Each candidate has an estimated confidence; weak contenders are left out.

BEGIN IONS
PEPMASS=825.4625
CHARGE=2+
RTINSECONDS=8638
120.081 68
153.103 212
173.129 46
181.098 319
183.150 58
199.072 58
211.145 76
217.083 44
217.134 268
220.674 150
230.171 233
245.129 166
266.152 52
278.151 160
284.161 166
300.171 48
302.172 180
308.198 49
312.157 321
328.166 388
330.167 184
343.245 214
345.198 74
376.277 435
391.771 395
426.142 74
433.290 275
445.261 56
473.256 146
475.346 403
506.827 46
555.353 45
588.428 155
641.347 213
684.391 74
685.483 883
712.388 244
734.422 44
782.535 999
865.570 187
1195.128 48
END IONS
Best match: [+42.0106]-SSILPFT[+79.9663]PPIVK[+229.1629]
Probability correct: 99%
Could also be: none found
Mods: acetylation on the N-terminus, phosphorylation on T7 and a TMT 6/10/11-plex tag on K12
Calculated mass: 1648.9044 Da
Precursor error: +3.7 ppm
Observed mass: 1648.910 Da
Residues whose order the peaks leave open: S1-S2, L4-T7
Ions assigned: 120.081 (immonium F), 183.150 (int(LP-CO)), 199.072 (b2-H2O), 211.145 (int(LP)), 217.083 (b2), 217.134 (int(PF-CO)), 230.171 (whole tag), 245.129 (int(PF)), 302.172 (a3), 308.198 (int(PPI)), 312.157 (b3-H2O), 330.167 (b3), 376.277 (y1), 426.142 (int(PFT[+79.9663])), 433.290 (y6-H3PO4²⁺), 475.346 (y2), 506.827 (y7-H3PO4²⁺), 555.353 (y8-H3PO4²⁺), 588.428 (y3), 685.483 (y4), 782.535 (y5), 865.570 (y6-H3PO4)

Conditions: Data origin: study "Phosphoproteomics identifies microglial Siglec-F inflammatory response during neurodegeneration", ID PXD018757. Source organism: Mus musculus. For digestion, trypsin was used. Fragmentation type: HCD.